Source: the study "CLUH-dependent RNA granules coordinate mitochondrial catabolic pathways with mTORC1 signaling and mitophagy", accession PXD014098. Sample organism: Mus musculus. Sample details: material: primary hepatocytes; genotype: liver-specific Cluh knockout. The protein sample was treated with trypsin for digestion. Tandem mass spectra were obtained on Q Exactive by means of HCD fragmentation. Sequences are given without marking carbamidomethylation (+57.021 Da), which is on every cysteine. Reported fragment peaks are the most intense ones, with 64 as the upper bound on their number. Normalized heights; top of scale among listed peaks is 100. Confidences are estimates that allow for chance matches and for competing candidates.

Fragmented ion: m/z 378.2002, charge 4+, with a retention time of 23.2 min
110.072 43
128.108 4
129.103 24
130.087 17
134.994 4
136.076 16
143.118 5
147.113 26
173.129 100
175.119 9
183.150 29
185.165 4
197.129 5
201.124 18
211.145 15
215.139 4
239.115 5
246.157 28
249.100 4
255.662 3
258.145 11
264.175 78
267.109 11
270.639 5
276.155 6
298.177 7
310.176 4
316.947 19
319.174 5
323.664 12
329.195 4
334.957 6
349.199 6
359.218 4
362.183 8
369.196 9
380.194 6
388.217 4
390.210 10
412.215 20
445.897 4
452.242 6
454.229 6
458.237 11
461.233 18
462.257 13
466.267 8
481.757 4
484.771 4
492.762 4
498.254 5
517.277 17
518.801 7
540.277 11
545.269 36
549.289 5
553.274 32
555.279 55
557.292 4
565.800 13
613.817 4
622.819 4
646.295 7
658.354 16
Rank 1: HELENLRARDEK
How sure: 0.90
Competing matches: none found
Modified residues: none
Formula: C62H104N22O22
Calculated monoisotopic mass: 1508.7696 Da
Mass error: +1.4 ppm
Intensity explained: 23%
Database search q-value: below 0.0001
Protein: Anoctamin-10 (Ano10, Q8BH79)
Position in protein: 130-141
Precursor neutral mass: 1508.772 Da
Order taken from the database: H1-E2, E4-D10
Marked peaks: H immonium = 110.072; y(1)-H2O = 129.103; y(1)-NH3 = 130.087; y(1) = 147.113; a(2) = 239.115; b(2)-H2O = 249.100; y(2)-H2O = 258.145; b(2) = 267.109; y(2) = 276.155; b(3)-H2O = 362.183; b(3) = 380.194; b(10)^3+ = 412.215; y(8)-NH3^2+ = 492.762; y(9)-NH3^2+ = 557.292; y(9)^2+ = 565.800